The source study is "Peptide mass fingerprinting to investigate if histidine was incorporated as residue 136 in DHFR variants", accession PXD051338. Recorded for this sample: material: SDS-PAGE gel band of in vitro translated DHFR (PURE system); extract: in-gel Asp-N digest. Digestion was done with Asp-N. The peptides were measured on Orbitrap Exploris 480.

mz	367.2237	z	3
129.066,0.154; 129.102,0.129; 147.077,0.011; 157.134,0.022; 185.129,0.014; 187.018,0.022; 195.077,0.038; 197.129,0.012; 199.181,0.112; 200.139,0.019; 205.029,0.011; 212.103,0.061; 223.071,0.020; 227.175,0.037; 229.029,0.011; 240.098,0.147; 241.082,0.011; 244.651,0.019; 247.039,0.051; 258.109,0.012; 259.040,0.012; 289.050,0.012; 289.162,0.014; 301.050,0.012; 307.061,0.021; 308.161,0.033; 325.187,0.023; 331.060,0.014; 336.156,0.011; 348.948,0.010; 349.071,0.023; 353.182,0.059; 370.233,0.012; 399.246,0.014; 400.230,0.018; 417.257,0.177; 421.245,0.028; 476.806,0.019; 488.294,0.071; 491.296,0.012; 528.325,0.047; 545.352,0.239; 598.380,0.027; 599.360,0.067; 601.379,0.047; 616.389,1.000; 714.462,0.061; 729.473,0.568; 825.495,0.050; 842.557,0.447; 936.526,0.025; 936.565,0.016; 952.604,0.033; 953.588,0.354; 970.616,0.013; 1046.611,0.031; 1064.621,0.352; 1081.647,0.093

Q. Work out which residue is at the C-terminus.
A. Lysine (K).

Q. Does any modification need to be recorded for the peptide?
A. No, none.

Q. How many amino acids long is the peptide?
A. 9 residues long.

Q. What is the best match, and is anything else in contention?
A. EQLIAKNRK - confident

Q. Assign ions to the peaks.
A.
y1-18	129.102
internal IA-28	157.134
internal IA	185.129
internal LI-28	199.181
internal AK	200.139
internal LI	227.175
b2-18	240.098
b2-17	241.082
b2	258.109
b3-18	353.182
y3-18	399.246
y3-17	400.230
y3	417.257
y4-17	528.325
y4	545.352
y5-17	599.360
y5	616.389
y6	729.473
y7	842.557
b8-17	936.526
y8-17	953.588
y8	970.616

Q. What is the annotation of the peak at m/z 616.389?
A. m/z 616.389 is labelled y5, which refers to the last 5 residues (AKNRK), charge 1+.

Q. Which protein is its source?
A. Keratin, type I cytoskeletal 9 (KRT9, P35527, Homo sapiens), residues 331 to 339.

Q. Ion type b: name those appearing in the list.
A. b2.

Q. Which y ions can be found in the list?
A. y3, y4, y5, y6, y7 and y8.